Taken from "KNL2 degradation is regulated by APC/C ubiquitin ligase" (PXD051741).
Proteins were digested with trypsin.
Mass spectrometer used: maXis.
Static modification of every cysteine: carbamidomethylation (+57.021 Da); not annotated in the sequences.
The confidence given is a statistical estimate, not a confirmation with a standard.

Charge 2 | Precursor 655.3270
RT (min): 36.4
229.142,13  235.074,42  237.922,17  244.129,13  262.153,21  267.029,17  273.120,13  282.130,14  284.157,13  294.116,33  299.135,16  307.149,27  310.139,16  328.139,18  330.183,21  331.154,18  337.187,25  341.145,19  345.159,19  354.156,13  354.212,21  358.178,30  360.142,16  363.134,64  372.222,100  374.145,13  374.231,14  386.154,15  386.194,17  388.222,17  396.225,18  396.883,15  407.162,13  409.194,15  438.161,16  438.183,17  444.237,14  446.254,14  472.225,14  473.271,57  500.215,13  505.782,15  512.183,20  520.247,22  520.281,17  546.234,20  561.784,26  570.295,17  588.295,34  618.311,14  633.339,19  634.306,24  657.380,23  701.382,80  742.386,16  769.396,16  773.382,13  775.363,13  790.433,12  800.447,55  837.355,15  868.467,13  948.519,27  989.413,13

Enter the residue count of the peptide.
11 amino acid residues.

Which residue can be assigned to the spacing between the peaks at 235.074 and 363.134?
The match is glutamine (Q): gap 128.060, residue mass 128.059.

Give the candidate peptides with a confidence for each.
M(ox)SQFVIDTPQK
How sure: 99%
Other candidates: none in contention

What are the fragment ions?
235.074 -> b2, 299.135 -> b3-CH4SO, 354.212 -> y3-H2O, 363.134 -> b3, 372.222 -> y3, 473.271 -> y4, 588.295 -> y5, 701.382 -> y6, 773.382 -> b7-CH4SO, 800.447 -> y7